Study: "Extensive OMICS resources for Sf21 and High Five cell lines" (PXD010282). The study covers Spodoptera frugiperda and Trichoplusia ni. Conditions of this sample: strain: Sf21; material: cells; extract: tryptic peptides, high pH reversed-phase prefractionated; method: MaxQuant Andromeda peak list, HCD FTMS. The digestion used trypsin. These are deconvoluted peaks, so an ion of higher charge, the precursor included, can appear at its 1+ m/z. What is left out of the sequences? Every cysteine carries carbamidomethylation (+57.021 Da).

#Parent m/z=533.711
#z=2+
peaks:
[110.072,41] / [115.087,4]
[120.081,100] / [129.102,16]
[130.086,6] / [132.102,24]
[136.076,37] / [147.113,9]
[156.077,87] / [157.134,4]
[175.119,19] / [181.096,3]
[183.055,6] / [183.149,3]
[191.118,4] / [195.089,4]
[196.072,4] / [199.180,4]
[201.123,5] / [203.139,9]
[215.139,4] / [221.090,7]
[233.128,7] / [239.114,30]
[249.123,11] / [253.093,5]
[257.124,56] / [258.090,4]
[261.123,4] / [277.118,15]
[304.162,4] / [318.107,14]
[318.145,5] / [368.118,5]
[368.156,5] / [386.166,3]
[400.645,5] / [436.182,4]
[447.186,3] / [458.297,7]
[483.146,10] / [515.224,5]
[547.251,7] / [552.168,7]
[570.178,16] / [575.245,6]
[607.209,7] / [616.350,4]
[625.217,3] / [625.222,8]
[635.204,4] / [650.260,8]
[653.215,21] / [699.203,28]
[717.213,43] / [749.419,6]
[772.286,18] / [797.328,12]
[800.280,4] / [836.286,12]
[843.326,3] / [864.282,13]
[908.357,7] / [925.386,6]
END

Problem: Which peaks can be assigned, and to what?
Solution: 132.102 = y(1) +L | 203.139 = y(2) +A | 368.118 = b(3) +DDH | 483.146 = b(4) +D | 570.178 = b(5) +S | 717.213 = b(6) +M[+15.9949] | 864.282 = b(7) +F | 552.168 = b(5)-H2O | 653.215 = b(6)-CH4SO | 699.203 = b(6)-H2O | 800.280 = b(7)-CH4SO | 836.286 = a(7) | 110.072 = immonium H | 120.081 = immonium F

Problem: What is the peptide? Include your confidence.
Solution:
  DDHDSM[+15.9949]FAL [very strong]

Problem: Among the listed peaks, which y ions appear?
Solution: y1 and y2.

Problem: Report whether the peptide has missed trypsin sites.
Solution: Zero missed sites.

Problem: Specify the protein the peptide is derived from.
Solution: Target of Myb protein 1 isoform X1 (LOC118272648, A0A9R0DM44, Spodoptera frugiperda), residues 548 to 556; the same sequence is also encoded elsewhere (other genes: 1).